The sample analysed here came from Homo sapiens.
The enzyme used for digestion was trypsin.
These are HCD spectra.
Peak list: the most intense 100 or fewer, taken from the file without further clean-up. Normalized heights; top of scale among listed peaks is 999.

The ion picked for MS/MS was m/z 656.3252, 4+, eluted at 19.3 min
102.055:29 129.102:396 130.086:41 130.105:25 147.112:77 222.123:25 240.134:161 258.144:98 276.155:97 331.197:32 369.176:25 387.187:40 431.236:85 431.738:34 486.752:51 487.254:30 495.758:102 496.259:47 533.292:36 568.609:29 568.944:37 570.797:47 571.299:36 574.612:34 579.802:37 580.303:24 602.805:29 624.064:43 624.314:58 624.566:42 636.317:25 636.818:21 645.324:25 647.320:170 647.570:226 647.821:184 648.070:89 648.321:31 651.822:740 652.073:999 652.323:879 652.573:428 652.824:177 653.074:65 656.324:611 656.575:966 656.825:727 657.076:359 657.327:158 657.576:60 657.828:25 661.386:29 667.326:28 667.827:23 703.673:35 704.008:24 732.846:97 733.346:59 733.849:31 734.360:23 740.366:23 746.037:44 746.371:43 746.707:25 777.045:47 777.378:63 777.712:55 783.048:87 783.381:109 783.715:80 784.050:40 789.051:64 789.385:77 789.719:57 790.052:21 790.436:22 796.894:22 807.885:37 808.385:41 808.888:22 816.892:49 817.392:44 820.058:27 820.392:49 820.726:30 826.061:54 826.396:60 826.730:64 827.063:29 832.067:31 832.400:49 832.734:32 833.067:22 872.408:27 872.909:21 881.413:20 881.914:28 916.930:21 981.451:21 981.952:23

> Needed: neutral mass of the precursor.
M = (m/z − 1.00728) × 4 = 2621.272 Da.

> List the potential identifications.
EKEKKEEEKMEVDEAEKKEEK (prob. 99%)

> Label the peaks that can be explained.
{"102.06": "a1", "129.10": "y1-H2O", "130.09": "y1-NH3", "130.11": "y1-H2O M+1", "147.11": "y1", "240.13": "b2-H2O", "258.14": "b2", "276.16": "y2", "331.20": "y5^2", "369.18": "b3-H2O", "387.19": "b3", "431.24": "y7^2", "431.74": "y7^2 M+1", "486.75": "y8-H2O^2", "487.25": "y8-H2O^2 M+1", "495.76": "y8^2", "496.26": "y8^2 M+1", "533.29": "y4", "570.80": "b9-H2O^2", "571.30": "b9-H2O^2 M+1", "574.61": "y14^3", "579.80": "b9^2", "580.30": "b9^2 M+1", "602.81": "y10^2", "624.06": "y20^4", "624.31": "y20^4 M+1", "624.57": "y20^4 M+2", "636.32": "b10-H2O^2", "636.82": "b10-H2O^2 M+1", "645.32": "b10^2", "651.82": "precursor-H2O^4", "652.07": "precursor-NH3^4", "652.32": "precursor-NH3^4 M+1", "652.57": "precursor-NH3^4 M+2", "652.82": "precursor-NH3^4 M+3", "656.32": "precursor^4", "656.58": "precursor^4 M+1", "656.83": "precursor^4 M+2", "657.08": "precursor^4 M+3", "661.39": "y5", "667.33": "y11^2", "667.83": "y11^2 M+1", "732.85": "y12^2", "733.35": "y12^2 M+1", "733.85": "y12^2 M+2", "746.04": "y18^3", "746.37": "y18^3 M+1", "746.71": "y18^3 M+2", "783.05": "b19^3", "783.38": "b19^3 M+1", "783.72": "b19^3 M+2", "784.05": "b19^3 M+3", "789.05": "y19^3", "789.39": "y19^3 M+1", "789.72": "y19^3 M+2", "790.05": "y19^3 M+3", "790.44": "y6", "796.89": "y13^2", "807.89": "b13-H2O^2", "808.39": "b13-NH3^2", "808.89": "b13-NH3^2 M+1", "816.89": "b13^2", "817.39": "b13^2 M+1", "826.06": "b20^3", "826.40": "b20^3 M+1", "826.73": "b20^3 M+2", "827.06": "b20^3 M+3", "872.41": "b14-H2O^2", "872.91": "b14-H2O^2 M+1", "881.41": "b14^2", "881.91": "b14^2 M+1", "916.93": "b15^2", "981.45": "b16^2", "981.95": "b16^2 M+1"}